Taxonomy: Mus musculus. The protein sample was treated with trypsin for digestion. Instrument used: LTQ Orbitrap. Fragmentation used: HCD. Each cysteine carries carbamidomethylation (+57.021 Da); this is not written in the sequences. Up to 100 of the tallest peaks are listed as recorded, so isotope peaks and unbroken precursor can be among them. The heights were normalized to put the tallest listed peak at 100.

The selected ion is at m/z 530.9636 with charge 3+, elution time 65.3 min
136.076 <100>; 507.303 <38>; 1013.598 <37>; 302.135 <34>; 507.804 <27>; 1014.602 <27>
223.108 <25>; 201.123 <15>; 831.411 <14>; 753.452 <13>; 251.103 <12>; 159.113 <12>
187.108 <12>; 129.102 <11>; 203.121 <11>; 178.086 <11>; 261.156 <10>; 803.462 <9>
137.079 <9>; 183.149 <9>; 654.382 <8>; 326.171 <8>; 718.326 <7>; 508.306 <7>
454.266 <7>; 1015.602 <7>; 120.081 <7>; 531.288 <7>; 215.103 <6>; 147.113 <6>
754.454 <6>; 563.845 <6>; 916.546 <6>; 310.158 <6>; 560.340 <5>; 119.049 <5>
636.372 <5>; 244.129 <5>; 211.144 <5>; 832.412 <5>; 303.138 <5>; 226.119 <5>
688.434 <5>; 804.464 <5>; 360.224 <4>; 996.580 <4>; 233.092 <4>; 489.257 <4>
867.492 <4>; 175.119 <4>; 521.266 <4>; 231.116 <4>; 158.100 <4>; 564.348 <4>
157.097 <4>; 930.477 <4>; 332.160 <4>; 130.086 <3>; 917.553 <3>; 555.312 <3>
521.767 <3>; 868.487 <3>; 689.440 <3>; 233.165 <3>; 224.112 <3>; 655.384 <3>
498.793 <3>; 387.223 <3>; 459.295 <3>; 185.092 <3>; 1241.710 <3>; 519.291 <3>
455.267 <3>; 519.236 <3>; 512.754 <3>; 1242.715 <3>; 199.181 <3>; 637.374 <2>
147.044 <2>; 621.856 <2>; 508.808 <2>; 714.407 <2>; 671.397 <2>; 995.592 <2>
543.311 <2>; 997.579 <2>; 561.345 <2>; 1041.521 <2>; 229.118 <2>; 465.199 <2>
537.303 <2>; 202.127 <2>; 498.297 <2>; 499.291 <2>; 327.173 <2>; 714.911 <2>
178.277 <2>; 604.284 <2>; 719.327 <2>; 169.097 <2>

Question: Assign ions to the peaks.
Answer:
y1	147.113
y2	261.156
y3	360.224
y4	459.295
y5	560.340
y6	688.434
y7	803.462
y8	916.546
y9	1013.598
y9^2	507.303
y10^2	563.845
y11	1241.710
y13^2	714.407
b2	251.103
b4	465.199
y1-H2O	129.102
y1-NH3	130.086
y2-NH3	244.129
y5-NH3	543.311
y9-H2O	995.592
y9-NH3	996.580
y9-H2O^2	498.297
y9-NH3^2	498.793
b2-H2O	233.092
b3-H2O	332.160
a2	223.108
int. SV-CO	159.113
int. SV-H2O	169.097
int. IP-CO	183.149
int. SV	187.108
int. TV	201.123
int. IP	211.144
int. VD	215.103
int. DI	229.118
int. SVD	302.135
int. DIP	326.171
int. PLDK	454.266
int. PLDKT	555.312
int. PLDKTV	654.382
imm(Y)	136.076
imm(Y) isotope	137.079
int. TV isotope	202.127
a2 isotope	224.112
int. SVD isotope	303.138
int. DIP isotope	327.173
int. PLDK isotope	455.267
y9-NH3^2 isotope	499.291
y9^2 isotope	507.804
y9^2 2nd isotope	508.306
y9^2 3rd isotope	508.808
y5 isotope	561.345
y10^2 isotope	564.348
int. PLDKTV isotope	655.384
y6 isotope	689.440
y13^2 isotope	714.911
y7 isotope	804.464
y8 isotope	917.553
y9-NH3 isotope	997.579
y9 isotope	1014.602
y9 2nd isotope	1015.602
y11 isotope	1242.715

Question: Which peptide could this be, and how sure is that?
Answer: YSVDIPLDKTVVNK
How sure: almost certain, 99%

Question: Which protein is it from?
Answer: Large ribosomal subunit protein eL27 (Rpl27, P61358), residues 85 to 98.

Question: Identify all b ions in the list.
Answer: b2 and b4.